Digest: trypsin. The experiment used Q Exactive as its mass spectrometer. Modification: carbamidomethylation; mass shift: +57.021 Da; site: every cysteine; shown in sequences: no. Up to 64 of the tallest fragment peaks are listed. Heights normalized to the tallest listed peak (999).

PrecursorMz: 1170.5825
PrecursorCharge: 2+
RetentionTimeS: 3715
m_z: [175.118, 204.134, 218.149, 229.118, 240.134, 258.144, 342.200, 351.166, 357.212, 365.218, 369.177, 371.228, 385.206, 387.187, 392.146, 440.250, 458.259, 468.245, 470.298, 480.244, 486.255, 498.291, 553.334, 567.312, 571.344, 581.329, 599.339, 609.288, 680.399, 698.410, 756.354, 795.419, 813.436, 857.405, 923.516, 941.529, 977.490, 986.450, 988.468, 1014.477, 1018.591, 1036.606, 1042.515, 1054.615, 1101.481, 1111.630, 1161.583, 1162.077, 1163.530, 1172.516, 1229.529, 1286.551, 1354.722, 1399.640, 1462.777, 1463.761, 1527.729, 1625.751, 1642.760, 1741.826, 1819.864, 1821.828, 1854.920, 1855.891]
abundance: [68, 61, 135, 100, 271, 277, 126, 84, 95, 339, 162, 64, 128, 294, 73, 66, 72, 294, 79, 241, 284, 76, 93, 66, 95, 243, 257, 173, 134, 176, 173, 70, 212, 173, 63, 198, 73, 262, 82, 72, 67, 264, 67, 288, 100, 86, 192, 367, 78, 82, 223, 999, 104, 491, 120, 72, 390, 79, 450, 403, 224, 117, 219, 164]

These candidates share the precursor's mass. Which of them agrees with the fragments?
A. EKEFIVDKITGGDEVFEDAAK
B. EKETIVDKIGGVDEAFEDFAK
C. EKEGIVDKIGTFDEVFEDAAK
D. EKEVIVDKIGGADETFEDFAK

Option D, EKEVIVDKIGGADETFEDFAK.

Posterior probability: 99%
Fragment assignments:
218.149  y2
229.118  internal EV
240.134  b2-H2O
258.144  b2
342.200  internal EVI
357.212  internal KEV
365.218  y3
369.177  b3-H2O
387.187  b3
392.146  internal FED
458.259  a4
468.245  b4-H2O
470.298  internal KEVI
480.244  y4
486.255  b4
571.344  a5
581.329  b5-H2O
599.339  b5
609.288  y5
680.399  b6-H2O
698.410  b6
756.354  y6
795.419  b7-H2O
813.436  b7
857.405  y7
923.516  b8-H2O
941.529  b8
977.490  y18 2+
986.450  y8
988.468  b18 2+
1036.606  b9-H2O
1054.615  b9
1101.481  y9
1111.630  b10
1161.583  precursor-H2O 2+
1162.077  precursor-NH3 2+
1172.516  y10
1229.529  y11
1286.551  y12
1354.722  b13
1399.640  y13
1527.729  y14
1642.760  y15
1741.826  y16
1854.920  y17